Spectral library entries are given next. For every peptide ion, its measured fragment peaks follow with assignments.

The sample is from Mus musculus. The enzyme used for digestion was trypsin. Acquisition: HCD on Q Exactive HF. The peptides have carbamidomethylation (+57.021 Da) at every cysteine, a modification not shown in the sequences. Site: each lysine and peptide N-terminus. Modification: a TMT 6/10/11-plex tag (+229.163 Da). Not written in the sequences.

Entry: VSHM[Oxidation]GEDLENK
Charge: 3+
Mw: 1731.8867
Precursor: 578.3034
peakList:
  122.213: 398
  122.938: 413
  136.076: 456
  158.093: 588
  175.119: 2065
  176.160: 726
  201.124: 583
  230.170: 10000  # cleaved tag
  230.176: 424
  234.107: 424
  240.929: 418
  248.181: 9316
  248.187: 815
  263.172: 564
  277.168: 920  # b3^2+
  301.423: 3115
  318.687: 421
  329.238: 776  # b1
  336.121: 551
  350.194: 640
  376.275: 2664  # y1
  385.135: 563
  388.276: 409  # a2
  398.260: 525  # b2-H2O
  416.271: 3411  # b2
  446.171: 2263
  469.234: 1683
  483.050: 421
  485.453: 423
  490.319: 2336  # y2
  525.336: 1311  # a3
  553.329: 3213  # b3
  601.352: 627  # y3-H2O
  614.690: 453
  619.361: 859  # y3
  636.366: 437  # b4-CH4SO
  725.534: 715
  1271.267: 570
  1311.095: 509
  1680.200: 491
Confidence: secure, 99%

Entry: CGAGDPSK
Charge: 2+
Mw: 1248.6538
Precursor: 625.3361
peakList:
  173.150: 600
  175.119: 613
  175.157: 294
  176.160: 572
  186.153: 519
  188.160: 878
  188.166: 259
  230.171: 8470  # cleaved tag
  230.177: 981
  248.181: 3266
  248.187: 249
  301.428: 865
  313.208: 312
  350.195: 349
  362.206: 1905  # a1
  376.275: 2595  # y1
  390.200: 1667  # b1
  402.234: 686
  405.245: 319
  406.242: 139
  447.223: 1126  # b2
  463.308: 832  # y2
  473.292: 305
  490.265: 876  # a3
  518.260: 946  # b3
  542.352: 433  # y3-H2O
  559.329: 1254
  560.361: 10000  # y3
  561.335: 1481
  575.282: 693  # b4
  592.308: 305
  618.324: 1072
  690.309: 7974  # b5
  725.872: 221
  732.411: 363  # y5
  860.468: 621  # y7
  892.405: 348
  1020.501: 236
  1091.539: 792
  1094.543: 581
Confidence: secure, 99%

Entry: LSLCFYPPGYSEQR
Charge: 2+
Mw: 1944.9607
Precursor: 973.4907
peakList:
  120.081: 1103  # F immonium
  136.076: 1359  # Y immonium
  158.092: 623  # y1-NH3
  171.076: 653
  175.119: 2415  # y1
  188.160: 954
  230.170: 10000  # cleaved tag
  230.177: 944
  248.181: 1160
  252.134: 606  # internal PPG
  286.151: 760  # y2-NH3
  303.177: 2947  # y2
  315.259: 2373  # a1
  318.145: 643  # internal PGY
  343.254: 2778  # b1
  387.203: 1100
  402.291: 732  # a2
  415.197: 734  # y3-NH3
  430.286: 3513  # b2
  515.375: 840  # a3
  543.370: 1913  # b3
  612.392: 1002
  675.406: 1508  # a4
  703.401: 3354  # b4
  776.358: 771
  822.475: 1633  # a5
  836.391: 849  # y7
  850.469: 1923  # b5
  873.409: 653
  916.415: 1523  # y8-NH3
  933.442: 2296  # y8
  934.446: 2493  # y8 13C
  985.538: 835  # a6
  986.541: 924  # a6 13C
  1013.533: 865  # b6
  1014.536: 1093  # b6 13C
  1244.576: 709
  1604.724: 1132
  1788.846: 756
  1789.844: 1014
Confidence: secure, 99%

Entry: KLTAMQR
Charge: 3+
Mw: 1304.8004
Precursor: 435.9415
peakList:
  154.061: 1119
  158.092: 2110  # y1-NH3
  175.119: 10000  # y1
  186.153: 762
  188.160: 1635
  197.129: 796
  226.119: 748
  227.103: 951
  230.170: 9647  # cleaved tag
  230.177: 1061
  247.197: 1503
  248.181: 3338
  252.098: 725
  260.107: 813
  268.140: 1281
  268.166: 672
  269.124: 1375
  280.220: 1929
  286.151: 2515  # y2-NH3
  288.203: 683
  294.218: 1246  # b1^2+
  301.424: 1650
  303.177: 852  # y2
  336.762: 1096
  350.760: 1030  # b2^2+
  387.286: 836
  401.283: 3875  # b3^2+
  422.805: 1871
  434.218: 842  # y3
  488.326: 802
  505.255: 1742  # y4
  574.346: 1947
  576.348: 1591
  606.303: 2211  # y5
  719.387: 2707  # y6
  989.556: 2115
  991.555: 2501
  993.555: 1694
  995.577: 1143
  997.571: 1996
Confidence: secure, 99%

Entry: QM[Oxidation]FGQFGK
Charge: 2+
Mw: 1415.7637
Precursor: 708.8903
peakList:
  120.081: 555  # F immonium
  136.076: 1411
  173.150: 643
  175.119: 643
  176.160: 858
  186.153: 532
  188.160: 1078
  213.601: 1603
  230.170: 10000  # cleaved tag
  230.177: 1185
  247.197: 902
  248.181: 1198
  273.144: 894
  273.212: 999
  301.243: 513
  301.427: 626
  330.234: 3577  # a1
  358.228: 4731  # b1
  376.275: 1178  # y1
  433.297: 2458  # y2
  441.266: 2092  # b2-CH4SO
  534.324: 3354
  560.340: 671
  580.366: 2228  # y3
  588.335: 948  # b3-CH4SO
  645.357: 745  # b4-CH4SO
  662.383: 634
  676.890: 1605  # precursor-CH4SO^2+
  691.398: 734  # y4-NH3
  745.422: 646
  765.446: 2017  # y5
  773.415: 1570  # b5-CH4SO
  892.487: 461
  912.514: 1192  # y6
  920.483: 499  # b6-CH4SO
  995.556: 1643  # y7-CH4SO
  1123.609: 453
  1194.648: 1508
  1195.648: 1749
  1198.654: 1224
Confidence: secure, 99%